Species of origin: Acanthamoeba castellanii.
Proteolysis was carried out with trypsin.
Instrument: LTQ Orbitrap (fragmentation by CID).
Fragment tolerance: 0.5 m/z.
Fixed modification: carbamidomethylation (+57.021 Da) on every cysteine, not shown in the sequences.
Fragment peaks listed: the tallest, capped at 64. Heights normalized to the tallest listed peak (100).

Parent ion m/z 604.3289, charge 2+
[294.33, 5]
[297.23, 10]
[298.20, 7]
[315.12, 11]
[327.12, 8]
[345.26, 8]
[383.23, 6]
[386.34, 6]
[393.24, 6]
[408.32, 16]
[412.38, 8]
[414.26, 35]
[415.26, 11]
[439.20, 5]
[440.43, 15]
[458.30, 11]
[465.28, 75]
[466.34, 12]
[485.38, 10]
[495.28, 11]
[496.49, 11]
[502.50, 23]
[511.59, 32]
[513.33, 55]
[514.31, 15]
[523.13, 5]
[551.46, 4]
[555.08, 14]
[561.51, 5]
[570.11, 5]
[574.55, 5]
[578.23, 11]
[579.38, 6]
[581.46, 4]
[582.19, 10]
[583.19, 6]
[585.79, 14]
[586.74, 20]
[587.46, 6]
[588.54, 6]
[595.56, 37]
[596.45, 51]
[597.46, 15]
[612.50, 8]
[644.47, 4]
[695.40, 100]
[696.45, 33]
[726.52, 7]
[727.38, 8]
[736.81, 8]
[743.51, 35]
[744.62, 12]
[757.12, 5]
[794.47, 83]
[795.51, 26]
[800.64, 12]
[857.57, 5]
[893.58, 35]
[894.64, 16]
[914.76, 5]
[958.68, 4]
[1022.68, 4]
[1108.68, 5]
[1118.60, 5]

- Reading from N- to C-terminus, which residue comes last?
  K, lysine.

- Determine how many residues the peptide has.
  Number of residues: 11.

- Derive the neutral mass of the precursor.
  Multiplying (m/z − 1.00728) by 2 gives a neutral mass of 1206.643 Da.

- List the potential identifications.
  VSQVVVMGNFK
Reliability: 99%

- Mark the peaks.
  y2 +FK (294.33), y3 +N (408.32), y4 +G (465.28), y5 +M (596.45), y6 +V (695.40), y7 +V (794.47), y8 +V (893.58), y9(2+) +Q (511.59), y10 +S (1108.68), y10(2+) (555.08), b3 +VSQ (315.12), b4 +V (414.26), b5 +V (513.33), b6 +V (612.50), b7 +M (743.51), b8 +G (800.64), b3-H2O (297.23), b5-H2O (495.28), b7-NH3 (726.52), a4 (386.34), a5 (485.38), precursor-H2O(2+) (595.56), b4+i (415.26), y4+i (466.34), b5+i (514.31), y5+i (597.46), y6+i (696.45), b7+i (744.62), y7+i (795.51), y8+i (894.64)

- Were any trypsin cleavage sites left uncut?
  None present.

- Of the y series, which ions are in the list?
  y2, y3, y4, y5, y6, y7, y8, y9 and y10.